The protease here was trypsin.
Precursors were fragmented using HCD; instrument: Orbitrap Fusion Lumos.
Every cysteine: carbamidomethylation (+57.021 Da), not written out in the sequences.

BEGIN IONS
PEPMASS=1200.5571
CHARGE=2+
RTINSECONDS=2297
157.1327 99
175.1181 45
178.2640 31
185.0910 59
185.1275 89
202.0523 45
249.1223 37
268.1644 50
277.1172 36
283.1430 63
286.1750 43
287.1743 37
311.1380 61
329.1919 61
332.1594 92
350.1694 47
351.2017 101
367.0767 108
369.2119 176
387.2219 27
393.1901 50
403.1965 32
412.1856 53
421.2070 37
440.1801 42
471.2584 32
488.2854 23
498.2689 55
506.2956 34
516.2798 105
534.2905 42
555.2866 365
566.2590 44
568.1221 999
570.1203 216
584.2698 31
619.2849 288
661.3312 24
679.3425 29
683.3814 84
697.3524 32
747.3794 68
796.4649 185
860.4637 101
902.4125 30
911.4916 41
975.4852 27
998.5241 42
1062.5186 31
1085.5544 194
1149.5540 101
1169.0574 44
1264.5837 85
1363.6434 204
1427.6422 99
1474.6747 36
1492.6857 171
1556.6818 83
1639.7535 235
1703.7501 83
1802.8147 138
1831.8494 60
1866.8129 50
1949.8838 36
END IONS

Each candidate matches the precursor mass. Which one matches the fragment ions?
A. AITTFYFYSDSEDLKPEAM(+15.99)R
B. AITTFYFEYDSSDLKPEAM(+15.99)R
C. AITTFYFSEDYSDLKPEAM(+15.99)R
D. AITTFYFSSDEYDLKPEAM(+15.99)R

Option B: AITTFYFEYDSSDLKPEAM(+15.99)R.

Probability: 99%
Ions assigned: [(157.1327, "a2"), (175.1181, "y1"), (185.1275, "b2"), (268.1644, "b3-H2O"), (286.1750, "b3"), (329.1919, "y3-CH4SO"), (332.1594, "internal-TTF-H2O"), (350.1694, "internal-TTF"), (369.2119, "b4-H2O"), (387.2219, "b4"), (393.1901, "y3"), (412.1856, "internal-TFY"), (440.1801, "internal-YFE"), (506.2956, "a5"), (516.2798, "b5-H2O"), (534.2905, "b5"), (555.2866, "y5-CH4SO"), (619.2849, "y5"), (679.3425, "b6-H2O"), (683.3814, "y6-CH4SO"), (697.3524, "b6"), (747.3794, "y6"), (796.4649, "y7-CH4SO"), (860.4637, "y7"), (911.4916, "y8-CH4SO"), (975.4852, "y8"), (998.5241, "y9-CH4SO"), (1062.5186, "y9"), (1085.5544, "y10-CH4SO"), (1149.5540, "y10"), (1264.5837, "y11"), (1363.6434, "y12-CH4SO"), (1427.6422, "y12"), (1492.6857, "y13-CH4SO"), (1556.6818, "y13"), (1639.7535, "y14-CH4SO"), (1703.7501, "y14"), (1802.8147, "y15-CH4SO"), (1866.8129, "y15"), (1949.8838, "y16-CH4SO")]